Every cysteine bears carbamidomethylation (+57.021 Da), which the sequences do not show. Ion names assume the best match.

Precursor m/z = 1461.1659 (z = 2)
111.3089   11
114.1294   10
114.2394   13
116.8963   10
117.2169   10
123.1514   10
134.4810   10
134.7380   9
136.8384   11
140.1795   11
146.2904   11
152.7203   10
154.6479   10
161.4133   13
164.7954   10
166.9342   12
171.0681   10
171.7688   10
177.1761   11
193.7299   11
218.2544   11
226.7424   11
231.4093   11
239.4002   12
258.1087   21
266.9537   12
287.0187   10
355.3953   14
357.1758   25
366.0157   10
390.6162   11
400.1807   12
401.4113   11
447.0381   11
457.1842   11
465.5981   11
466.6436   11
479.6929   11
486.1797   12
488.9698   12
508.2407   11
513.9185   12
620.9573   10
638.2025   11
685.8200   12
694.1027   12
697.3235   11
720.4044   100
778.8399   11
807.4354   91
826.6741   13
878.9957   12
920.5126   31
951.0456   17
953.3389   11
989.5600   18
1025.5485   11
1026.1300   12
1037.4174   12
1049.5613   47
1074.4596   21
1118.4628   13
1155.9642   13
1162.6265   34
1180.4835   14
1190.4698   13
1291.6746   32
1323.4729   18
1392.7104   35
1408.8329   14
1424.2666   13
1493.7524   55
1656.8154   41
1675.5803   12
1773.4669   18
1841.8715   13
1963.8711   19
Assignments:
y6+	720.40
y7+	807.44
y8+	920.51
y9+	1049.56
y10+	1162.63
y11+	1291.67
y12+	1392.71
y13+	1493.75
y14+	1656.82
b3-H2O+	258.11
b4-H2O+	357.18
ID: SSTVTSDDNDNEYTTELELSPFSTIR
Confidence: good
Lower-ranked matches: nothing close
Monoisotopic mass: 2920.3098 Da; Mass error: +2.6 ppm; Precursor neutral mass: 2920.317 Da; Stretches of unproven order: S1-E12, P21-R26

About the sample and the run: The material is from Homo sapiens. Sample details: clinical group: histologically normal; time: adult; material: retina; extract: basic reversed-phase peptide fractionation; method: basic reversed-phase fractionation, LTQ Orbitrap Elite; fraction: 07. The proteins underwent trypsin digestion. Dissociation method: HCD.